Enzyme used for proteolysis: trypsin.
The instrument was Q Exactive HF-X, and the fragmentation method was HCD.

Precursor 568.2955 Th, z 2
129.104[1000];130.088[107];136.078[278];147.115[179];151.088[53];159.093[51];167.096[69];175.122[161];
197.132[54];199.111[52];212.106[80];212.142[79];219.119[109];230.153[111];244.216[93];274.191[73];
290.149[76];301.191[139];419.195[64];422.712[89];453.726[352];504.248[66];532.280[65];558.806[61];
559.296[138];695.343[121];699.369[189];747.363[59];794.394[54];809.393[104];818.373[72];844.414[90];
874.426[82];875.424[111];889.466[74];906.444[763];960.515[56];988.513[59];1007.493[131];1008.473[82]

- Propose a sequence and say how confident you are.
  1. KTPNYLEDR (prob. 0.90)

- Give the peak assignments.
  136.08 (imm Y) | 175.12 (y1) | 199.11 (internal-TP) | 212.11 (internal-PN) | 212.14 (b2-H2O) | 230.15 (b2) | 290.15 (y2) | 419.20 (y3) | 453.73 (y7++) | 504.25 (y8++) | 532.28 (y4) | 559.30 (p-H2O++) | 695.34 (y5) | 809.39 (y6) | 906.44 (y7) | 1007.49 (y8)

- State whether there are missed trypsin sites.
  1; cleavage was missed after K1.

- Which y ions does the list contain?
  y1, y2, y3, y4, y5, y6, y7 and y8.

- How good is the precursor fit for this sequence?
  A theoretical m/z of 568.2907 puts the error at +8.4 ppm.